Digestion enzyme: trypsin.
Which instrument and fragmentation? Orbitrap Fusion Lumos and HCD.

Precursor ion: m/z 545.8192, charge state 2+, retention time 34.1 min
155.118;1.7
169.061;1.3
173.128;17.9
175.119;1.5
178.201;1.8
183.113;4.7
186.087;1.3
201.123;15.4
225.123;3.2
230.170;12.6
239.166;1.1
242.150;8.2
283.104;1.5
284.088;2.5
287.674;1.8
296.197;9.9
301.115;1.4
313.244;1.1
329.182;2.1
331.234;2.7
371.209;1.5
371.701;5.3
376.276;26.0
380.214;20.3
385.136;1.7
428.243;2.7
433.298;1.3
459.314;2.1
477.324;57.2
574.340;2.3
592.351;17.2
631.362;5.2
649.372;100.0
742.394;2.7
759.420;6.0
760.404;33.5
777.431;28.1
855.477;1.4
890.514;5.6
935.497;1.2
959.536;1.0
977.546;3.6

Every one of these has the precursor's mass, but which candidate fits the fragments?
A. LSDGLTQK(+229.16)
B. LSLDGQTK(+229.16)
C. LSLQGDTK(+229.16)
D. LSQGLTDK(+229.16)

Result: C, LSLQGDTK(+229.16). Matched b and y ions: 4 for A, 6 for B, 8 for C and 6 for D.

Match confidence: very strong
Marked peaks: a2+ 173.128 | b2-H2O+ 183.113 | int(QG) 186.087 | b2+ 201.123 | tag ion 230.170 | int(LQ) 242.150 | b3-H2O+ 296.197 | int(QGD) 301.115 | int(SLQ) 329.182 | y1+ 376.276 | y5-H2O++ 380.214 | y2-H2O+ 459.314 | y2+ 477.324 | y3-H2O+ 574.340 | y3+ 592.351 | y4-H2O+ 631.362 | y4+ 649.372 | y5-H2O+ 759.420 | y5-NH3+ 760.404 | y5+ 777.431 | y6+ 890.514 | y7-H2O+ 959.536 | y7+ 977.546